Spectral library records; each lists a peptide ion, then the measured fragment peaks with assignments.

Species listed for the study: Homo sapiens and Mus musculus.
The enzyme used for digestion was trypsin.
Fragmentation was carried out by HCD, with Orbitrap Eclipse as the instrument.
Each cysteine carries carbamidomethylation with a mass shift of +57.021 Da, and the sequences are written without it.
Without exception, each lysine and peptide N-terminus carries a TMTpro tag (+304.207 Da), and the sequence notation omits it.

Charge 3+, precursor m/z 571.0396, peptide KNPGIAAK
120.081	224	?
136.076	152	?
155.081	130	?
158.092	133	?
175.119	445	?
181.478	689	?
230.170	581	?
232.177	177	?
233.180	570	?
276.167	371	?
305.214	682	tag ion
355.264	152	?
369.262	187	b1++
387.199	128	?
388.288	398	?
390.304	152	?
412.286	191	?
418.299	567	?
426.284	446	b2++
434.257	157	?
442.274	118	?
451.320	999	y1+
503.321	647	b4++
522.357	631	y2+
545.865	302	?
559.863	199	b5++
565.367	282	prec-NH3+++
577.380	208	?
579.383	148	?
593.395	867	y3+
595.381	183	b6++
602.289	141	?
619.337	293	?
673.327	143	?
679.410	196	?
690.374	535	?
690.422	292	?
691.423	362	?
694.434	201	?
696.441	139	?
700.418	173	?
706.479	176	y4+
737.517	157	b1+
763.499	197	y5+
775.402	166	?
775.486	168	?
775.904	345	?
775.989	454	?
845.375	178	?
851.560	275	b2+
860.552	932	y6+
910.379	164	?
957.580	135	?
958.583	196	?
974.595	261	y7+
1023.455	148	?
1024.459	170	?
1029.619	121	?
1388.832	320	?
1389.834	326	?
1390.832	473	?
1394.849	222	?
1396.852	244	?
1400.868	177	?
ID confidence: almost certain

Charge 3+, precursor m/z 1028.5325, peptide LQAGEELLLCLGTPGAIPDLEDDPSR
120.081	59	?
149.581	34	?
149.586	34	?
149.590	59	?
149.595	78	?
149.599	65	?
149.604	176	?
149.610	216	?
149.615	101	?
149.619	73	?
149.624	74	?
149.629	42	?
149.634	38	?
155.081	116	int PG
159.076	44	int GT
175.119	148	y1+
181.465	34	?
181.477	375	?
185.092	44	int PS
187.071	79	int GE
198.124	29	?
199.180	34	?
213.087	69	int PD
226.118	216	int PGA
246.127	76	int LC-CO
258.108	36	int AGE
259.092	47	int EE
274.122	69	int LC
299.171	29	?
305.214	37	tag ion
309.200	61	?
311.208	50	?
316.114	55	int GEE
326.171	38	int IPD
331.144	42	int CLG
337.711	55	?
341.193	66	y3-H2O+
342.177	79	y3-NH3+
359.204	999	y3+
387.151	37	int AGEE
390.303	39	a1+
402.232	100	?
418.298	156	b1+
455.213	31	int PDLE
466.754	125	?
474.231	134	y4+
523.295	53	?
546.357	285	b2+
617.394	222	b3+
674.415	171	b4+
685.267	55	int PDLEDD
775.462	34	a5+
803.457	290	b5+
831.384	233	y7+
904.504	69	a6+
932.500	806	b6+
1017.591	47	a7+
1043.462	246	y9+
1045.584	386	b7+
1156.541	30	y10+
1158.667	181	b8+
1271.753	55	b9+
1381.657	212	y13+
1539.724	40	y15+
ID confidence: almost certain